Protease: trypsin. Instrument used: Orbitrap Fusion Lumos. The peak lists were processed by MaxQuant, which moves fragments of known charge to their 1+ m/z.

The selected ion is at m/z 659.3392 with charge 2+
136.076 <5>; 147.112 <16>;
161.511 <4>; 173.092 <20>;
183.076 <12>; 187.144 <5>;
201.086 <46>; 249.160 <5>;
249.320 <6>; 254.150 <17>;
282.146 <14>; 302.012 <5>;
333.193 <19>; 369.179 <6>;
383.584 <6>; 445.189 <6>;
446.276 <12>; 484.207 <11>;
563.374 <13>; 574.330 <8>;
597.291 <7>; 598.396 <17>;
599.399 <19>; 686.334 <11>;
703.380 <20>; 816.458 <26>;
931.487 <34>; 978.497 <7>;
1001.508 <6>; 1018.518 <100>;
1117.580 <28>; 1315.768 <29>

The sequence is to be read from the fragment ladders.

From precursor m/z 659.3392 and charge 2+, the neutral mass comes to 1316.664 Da.

For the y series, read from the C-terminus and start from water plus a proton (19.018):
y1 147.112: +128.094 = K
y2 333.193: +186.081 = W
y3 446.276: +113.083 = L/I
y4 574.330: +128.054 = Q
y5 703.380: +129.050 = E
y6 816.458: +113.078 = L/I
y7 931.487: +115.029 = D
y8 1018.518: +87.031 = S
y9 1117.580: +99.062 = V
Going from the last y ion to the whole peptide (MH+): 200.09 = a gap, perhaps A + E

Together the steps give [200.09]VSDLEQLWK, with each open stretch written as its mass. I and L are not distinguished.

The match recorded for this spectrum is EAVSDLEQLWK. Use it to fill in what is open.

200.09: EA, 200.080 by calculation
Peptide mass: 1316.661 Da (calculated).

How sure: high
Fragment annotation: y1 (147.11) | a2 (173.09) | b2-H2O (183.08) | b2 (201.09) | b3-H2O (282.15) | y2 (333.19) | b4-H2O (369.18) | int(SDLE) (445.19) | y3 (446.28) | b5-H2O (484.21) | y4 (574.33) | b6-H2O (597.29) | y5 (703.38) | y6 (816.46) | y7 (931.49) | y8 (1018.52) | y9 (1117.58)